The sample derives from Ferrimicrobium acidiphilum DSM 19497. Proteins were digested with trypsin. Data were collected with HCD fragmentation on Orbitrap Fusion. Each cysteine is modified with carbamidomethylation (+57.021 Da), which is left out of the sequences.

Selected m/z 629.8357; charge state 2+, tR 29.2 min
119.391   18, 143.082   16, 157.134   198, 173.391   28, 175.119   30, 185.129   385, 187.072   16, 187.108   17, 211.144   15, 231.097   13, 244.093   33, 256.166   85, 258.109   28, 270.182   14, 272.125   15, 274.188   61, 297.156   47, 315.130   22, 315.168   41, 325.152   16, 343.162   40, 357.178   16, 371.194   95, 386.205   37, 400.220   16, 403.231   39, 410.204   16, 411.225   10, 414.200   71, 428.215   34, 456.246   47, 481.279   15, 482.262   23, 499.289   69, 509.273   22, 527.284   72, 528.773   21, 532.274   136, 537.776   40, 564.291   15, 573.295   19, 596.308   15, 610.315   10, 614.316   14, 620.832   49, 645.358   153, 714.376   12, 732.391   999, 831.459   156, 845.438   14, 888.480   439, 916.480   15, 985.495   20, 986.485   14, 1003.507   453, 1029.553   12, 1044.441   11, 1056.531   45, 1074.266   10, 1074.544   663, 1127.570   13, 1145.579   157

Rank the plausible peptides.
LAADGVSIEEVR
Probability correct: 99%
Not ruled out: none in contention

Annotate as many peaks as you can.
AA internal at 143.082, a2 at 157.134, y1 at 175.119, b2 at 185.129, AD internal at 187.072, VS internal at 187.108, ADG internal at 244.093, b3 at 256.166, AAD internal at 258.109, DGV internal at 272.125, y2 at 274.188, AADG internal at 315.130, ADGV internal at 343.162, b4 at 371.194, y3-NH3 at 386.205, a5 at 400.220, y3 at 403.231, b5-H2O at 410.204, b5 at 428.215, a6 at 499.289, b6-H2O at 509.273, b6 at 527.284, y10-H2O++ at 528.773, y4 at 532.274, y10++ at 537.776, y11-H2O++ at 564.291, y11++ at 573.295, b7-H2O at 596.308, b7 at 614.316, precursor-H2O++ at 620.832, y5 at 645.358, y6-H2O at 714.376, y6 at 732.391, y7 at 831.459, y8 at 888.480, b10 at 985.495, y9-NH3 at 986.485, y9 at 1003.507, y10-H2O at 1056.531, y10 at 1074.544, y11-H2O at 1127.570, y11 at 1145.579

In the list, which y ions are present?
y1, y2, y3, y4, y5, y6, y7, y8, y9, y10 and y11.

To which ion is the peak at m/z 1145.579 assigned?
At m/z 1145.579 the ion is y11, which denotes the last 11 residues (AADGVSIEEVR), charge 1+.

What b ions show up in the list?
b2, b3, b4, b5, b6, b7 and b10.